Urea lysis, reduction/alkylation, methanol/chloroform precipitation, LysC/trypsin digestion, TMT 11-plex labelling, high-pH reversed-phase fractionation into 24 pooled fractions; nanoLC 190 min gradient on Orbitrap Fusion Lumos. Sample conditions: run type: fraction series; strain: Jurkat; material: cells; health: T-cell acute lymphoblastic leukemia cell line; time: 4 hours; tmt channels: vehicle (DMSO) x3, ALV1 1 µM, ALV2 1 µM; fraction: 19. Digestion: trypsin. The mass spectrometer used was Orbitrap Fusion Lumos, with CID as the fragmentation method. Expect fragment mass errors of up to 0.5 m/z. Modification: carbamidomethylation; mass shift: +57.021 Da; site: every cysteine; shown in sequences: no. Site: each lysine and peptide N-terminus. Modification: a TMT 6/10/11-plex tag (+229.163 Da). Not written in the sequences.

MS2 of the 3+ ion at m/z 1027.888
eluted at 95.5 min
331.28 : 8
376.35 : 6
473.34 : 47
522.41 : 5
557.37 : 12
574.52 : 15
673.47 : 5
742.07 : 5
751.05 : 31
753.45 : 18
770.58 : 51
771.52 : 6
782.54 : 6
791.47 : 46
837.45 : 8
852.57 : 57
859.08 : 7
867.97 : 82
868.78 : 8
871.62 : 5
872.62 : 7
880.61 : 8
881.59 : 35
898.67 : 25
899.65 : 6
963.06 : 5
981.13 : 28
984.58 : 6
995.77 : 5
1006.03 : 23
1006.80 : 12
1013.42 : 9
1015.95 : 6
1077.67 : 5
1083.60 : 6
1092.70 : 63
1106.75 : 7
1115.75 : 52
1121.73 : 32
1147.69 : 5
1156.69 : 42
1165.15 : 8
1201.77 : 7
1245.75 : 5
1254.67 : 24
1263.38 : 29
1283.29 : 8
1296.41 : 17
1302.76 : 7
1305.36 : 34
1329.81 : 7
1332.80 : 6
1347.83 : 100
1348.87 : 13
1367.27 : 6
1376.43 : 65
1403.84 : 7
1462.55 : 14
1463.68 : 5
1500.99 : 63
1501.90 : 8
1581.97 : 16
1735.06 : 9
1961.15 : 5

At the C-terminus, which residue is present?
Lysine [K].

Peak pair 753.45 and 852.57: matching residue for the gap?
Difference 99.12, in line with valine (V) (residue mass 99.07).

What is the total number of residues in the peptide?
25 residues.

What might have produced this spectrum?
TPEPVVPTAPEPHPTTSTDQPVTPK - secure, 99%

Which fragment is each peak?
1347.83  b11
867.97  y14^2
1376.43  y24^2
1500.99  y12
1092.70  b19^2
852.57  b6
1115.75  y19^2
770.58  y5
473.34  y2
791.47  b13^2
1156.69  b20^2
881.59  b15-H2O^2 or y6-NH3
1305.36  b23^2
1121.73  b9
751.05  y12^2
1263.38  y22^2
981.13  y16^2
898.67  y6
753.45  b5
1296.41  b23-H2O^2
1581.97  b13
574.52  y3
1348.87  b11+i
557.37  b3
1735.06  y14
1501.90  y12+i
1165.15  y20^2
331.28  b1
880.61  y6-H2O
1201.77  y9
859.08  y14-H2O^2
1329.81  b11-H2O
1106.75  y19-H2O^2
1403.84  y11
1302.76  y10
899.65  y6+i
782.54  b13-H2O^2
771.52  y5+i
984.58  b17^2
1083.60  b19-H2O^2
376.35  y1
1367.27  y24-H2O^2
1961.15  y16
1147.69  b20-H2O^2
673.47  y4
1245.75  b22-H2O^2
995.77  y7-H2O
742.07  y12-H2O^2